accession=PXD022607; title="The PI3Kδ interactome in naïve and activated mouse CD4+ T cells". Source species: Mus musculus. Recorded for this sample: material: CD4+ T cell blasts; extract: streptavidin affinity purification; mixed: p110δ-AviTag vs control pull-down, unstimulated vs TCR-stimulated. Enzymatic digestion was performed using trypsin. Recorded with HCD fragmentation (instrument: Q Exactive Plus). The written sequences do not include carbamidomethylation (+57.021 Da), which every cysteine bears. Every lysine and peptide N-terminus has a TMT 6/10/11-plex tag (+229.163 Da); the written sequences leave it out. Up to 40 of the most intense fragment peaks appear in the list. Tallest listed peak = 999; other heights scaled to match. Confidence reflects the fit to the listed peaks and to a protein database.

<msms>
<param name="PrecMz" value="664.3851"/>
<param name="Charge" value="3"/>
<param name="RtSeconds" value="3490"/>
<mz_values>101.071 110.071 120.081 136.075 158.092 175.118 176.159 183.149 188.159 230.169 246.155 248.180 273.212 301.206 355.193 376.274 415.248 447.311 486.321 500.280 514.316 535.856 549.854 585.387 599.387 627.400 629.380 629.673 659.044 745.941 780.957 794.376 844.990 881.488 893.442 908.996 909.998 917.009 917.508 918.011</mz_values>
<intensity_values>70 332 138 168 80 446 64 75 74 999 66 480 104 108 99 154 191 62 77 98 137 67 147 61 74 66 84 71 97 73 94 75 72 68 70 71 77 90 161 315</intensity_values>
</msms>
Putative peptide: ANVLNKVEYAQQR (prob. 0.99)
Modifications: only the fixed ones
Formula: C82[13C]8H149N23[15N]2O25
Error: -1.5 ppm
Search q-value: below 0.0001
From protein: Transmembrane protein 9B (Tmem9b, Q9JJR8)
Protein positions: 167-179
Protein's organism: Mus musculus
Order taken from the database: N5-K6, E8-A10
Ions assigned: 175.118 is y1; 794.376 is y6; 893.442 is y7; 301.206 is b1; 415.248 is b2; 514.316 is b3; 627.400 is b4; 549.854 is b6²⁺; 599.387 is b7²⁺; 780.957 is b10²⁺; 844.990 is b11²⁺; 158.092 is y1-NH3; 273.212 is a1; 486.321 is a3; 585.387 is internal LNK; 101.071 is immonium Q; 136.075 is immonium Y; 230.169 is cleaved tag